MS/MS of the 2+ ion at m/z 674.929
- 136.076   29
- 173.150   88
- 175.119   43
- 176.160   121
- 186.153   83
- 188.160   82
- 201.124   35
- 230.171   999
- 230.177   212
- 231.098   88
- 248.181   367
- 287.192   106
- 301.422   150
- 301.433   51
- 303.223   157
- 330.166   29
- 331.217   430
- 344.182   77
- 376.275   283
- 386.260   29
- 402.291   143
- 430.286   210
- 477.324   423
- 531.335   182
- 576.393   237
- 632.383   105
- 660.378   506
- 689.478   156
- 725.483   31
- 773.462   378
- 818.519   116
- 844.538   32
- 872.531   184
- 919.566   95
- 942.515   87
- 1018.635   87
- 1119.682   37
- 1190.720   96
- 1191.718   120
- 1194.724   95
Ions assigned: 230.171 is intact tag, 660.378 is b4, 331.217 is b1, 477.324 is y2, 773.462 is b5, 376.275 is y1, 576.393 is y3, 430.286 is b2, 872.531 is b6, 531.335 is b3, 303.223 is a1, 689.478 is y4, 402.291 is a2, 818.519 is y5, 632.383 is a4, 919.566 is y6, 231.098 is TE internal, 1018.635 is y7, 344.182 is TEL internal, 201.124 is VT internal, 844.538 is a6, 330.166 is VTE internal
Best candidate: (tmt)-TVTELVTK(tmt) (confident, 99%)
PTMs: a TMT 6/10/11-plex tag on the N-terminus and a TMT 6/10/11-plex tag on K8
Formula: C55[13C]8H111N11[15N]2O18
Monoisotopic mass: 1347.8379 Da
Backbone bonds with an ion: 7 of 7
Precursor neutral mass: 1347.843 Da
Order not shown by the fragments: none

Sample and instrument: The material is from Mus musculus. Sample details: run type: fraction series; material: hippocampus; time: 12 months of age; extract: RIPA-insoluble fraction (8 M urea, 2% SDS); tmt mix: wild type and N40K transgenic; fraction: 15. enzyme=trypsin. For these measurements the instrument was Q Exactive HF and fragmentation was done by HCD.